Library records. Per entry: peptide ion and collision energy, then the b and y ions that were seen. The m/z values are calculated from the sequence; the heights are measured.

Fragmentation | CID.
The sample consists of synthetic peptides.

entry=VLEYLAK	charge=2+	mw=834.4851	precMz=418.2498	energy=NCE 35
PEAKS
736.424,132 "y6"
689.387,15 "b6"
623.340,1000 "y5"
618.350,15 "b5"
505.266,5 "b4"
494.297,92 "y4"
368.716,12 "y6^2+"
342.202,30 "b3"
331.234,6 "y3"
312.174,1 "y5^2+"
218.150,16 "y2"
213.160,281 "b2"
147.113,8 "y1"
END

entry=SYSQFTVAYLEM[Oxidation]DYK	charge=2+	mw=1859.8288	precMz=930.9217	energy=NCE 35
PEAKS
1714.730,80 "b14"
1610.741,29 "y13"
1551.667,61 "b13"
1523.709,21 "y12"
1436.640,34 "b12"
1395.650,138 "y11"
1289.605,58 "b11"
1248.582,368 "y10"
1160.562,83 "b10"
1147.534,265 "y9"
1048.466,1000 "y8"
1047.478,123 "b9"
977.428,626 "y7"
887.406,48 "y14^2+"
884.415,170 "b8"
814.365,489 "y6"
813.378,152 "b7"
805.874,170 "y13^2+"
762.358,53 "y12^2+"
714.309,54 "b6"
701.281,400 "y5"
698.329,3 "y11^2+"
613.262,91 "b5"
574.271,13 "y9^2+"
572.238,161 "y4"
489.218,4 "y7^2+"
466.193,24 "b4"
425.203,39 "y3"
338.135,15 "b3"
310.176,46 "y2"
END

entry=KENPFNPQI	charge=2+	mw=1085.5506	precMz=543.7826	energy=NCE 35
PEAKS
958.463,3 "y8"
955.463,110 "b8"
829.420,27 "y7"
827.405,21 "b7"
730.352,1000 "b6"
715.377,188 "y6"
618.325,9 "y5"
616.309,151 "b5"
478.235,362 "b8^2+"
471.256,151 "y4"
469.241,16 "b4"
414.206,21 "b7^2+"
372.188,162 "b3"
365.680,4 "b6^2+"
357.213,896 "y3"
260.160,17 "y2"
258.145,10 "b2"
235.124,1 "b4^2+"
END

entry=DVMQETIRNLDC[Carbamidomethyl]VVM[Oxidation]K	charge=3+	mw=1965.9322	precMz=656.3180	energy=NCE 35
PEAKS
1574.730,1 "b13"
1475.662,1 "b12"
1315.631,1 "b11"
1200.604,7 "b10"
1150.571,1 "y9"
1087.520,41 "b9"
994.470,52 "y8"
973.477,31 "b8"
926.460,15 "y15^2+"
910.921,155 "b15^2+"
880.427,28 "y7"
876.926,1000 "y14^2+"
837.403,69 "b14^2+"
817.376,27 "b7"
811.405,347 "y13^2+"
787.869,48 "b13^2+"
767.343,318 "y6"
747.376,158 "y12^2+"
738.334,81 "b12^2+"
704.292,224 "b6"
682.855,112 "y11^2+"
652.316,1 "y5"
632.331,96 "y10^2+"
603.244,123 "b5"
600.806,292 "b10^2+"
575.789,113 "y9^2+"
544.264,156 "b9^2+"
497.738,13 "y8^2+"
492.285,30 "y4"
487.242,78 "b8^2+"
474.202,22 "b4"
393.217,38 "y3"
384.175,15 "y6^2+"
346.143,60 "b3"
326.661,13 "y5^2+"
294.148,28 "y2"
215.103,47 "b2"
197.112,3 "y3^2+"
END

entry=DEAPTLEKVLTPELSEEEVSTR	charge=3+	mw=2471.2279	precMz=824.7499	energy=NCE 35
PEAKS
1623.848,2 "b15"
1588.807,1 "y14"
1536.816,4 "b14"
1489.738,4 "y13"
1423.731,11 "b13"
1376.654,72 "y12"
1294.689,6 "b12"
1275.606,200 "y11"
1197.636,417 "b11"
1178.554,36 "y10"
1149.565,34 "b21^2+"
1114.586,132 "y20^2+"
1099.042,126 "b20^2+"
1096.589,278 "b10"
1079.068,554 "y19^2+"
1055.526,433 "b19^2+"
1049.511,114 "y9"
1030.542,36 "y18^2+"
1005.991,172 "b18^2+"
983.504,83 "b9"
980.018,32 "y17^2+"
941.470,112 "b17^2+"
936.427,335 "y8"
923.476,126 "y16^2+"
884.436,37 "b8"
876.949,114 "b16^2+"
858.954,47 "y15^2+"
849.395,157 "y7"
794.907,62 "y14^2+"
768.911,247 "b14^2+"
756.341,64 "b7"
745.373,44 "y13^2+"
720.352,446 "y6"
712.369,104 "b13^2+"
688.831,481 "y12^2+"
647.848,18 "b12^2+"
638.307,1000 "y11^2+"
627.298,48 "b6"
599.322,137 "b11^2+"
591.310,152 "y5"
548.798,64 "b10^2+"
525.259,25 "y9^2+"
514.214,18 "b5"
492.256,18 "b9^2+"
462.267,108 "y4"
425.201,19 "y7^2+"
413.167,9 "b4"
363.199,166 "y3"
316.114,47 "b3"
296.158,4 "y5^2+"
276.167,41 "y2"
245.077,30 "b2"
END